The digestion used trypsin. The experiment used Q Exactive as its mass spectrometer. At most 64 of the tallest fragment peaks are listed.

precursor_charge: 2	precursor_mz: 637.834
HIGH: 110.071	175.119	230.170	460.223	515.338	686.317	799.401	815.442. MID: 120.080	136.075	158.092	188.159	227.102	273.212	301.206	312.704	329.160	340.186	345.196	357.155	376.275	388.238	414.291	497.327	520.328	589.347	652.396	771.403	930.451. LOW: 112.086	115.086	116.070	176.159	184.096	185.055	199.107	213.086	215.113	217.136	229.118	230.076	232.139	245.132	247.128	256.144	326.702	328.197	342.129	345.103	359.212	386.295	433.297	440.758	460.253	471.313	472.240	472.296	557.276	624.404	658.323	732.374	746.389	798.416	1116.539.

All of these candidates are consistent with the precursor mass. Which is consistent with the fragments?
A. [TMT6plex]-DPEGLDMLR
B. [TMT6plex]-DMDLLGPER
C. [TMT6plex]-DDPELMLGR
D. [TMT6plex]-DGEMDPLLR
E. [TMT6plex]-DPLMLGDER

It's C: [TMT6plex]-DDPELMLGR. For the b and y ions, the match counts are 2 for A, 2 for B, 9 for C, 2 for D and 2 for E.

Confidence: 99%
Peaks accounted for: y1 175.119 | y2 232.139 | y5 589.347 | y7 815.442 | b1 345.196 | b2 460.223 | b3 557.276 | b4 686.317 | b5 799.401 | y1-NH3 158.092 | y2-NH3 215.113 | y3-NH3 328.197 | y7-NH3 798.416 | a4 658.323 | a5 771.403 | PEL internal 340.186 | DPE internal 342.129 | R-NH3 immonium 112.086 | tag ion 230.170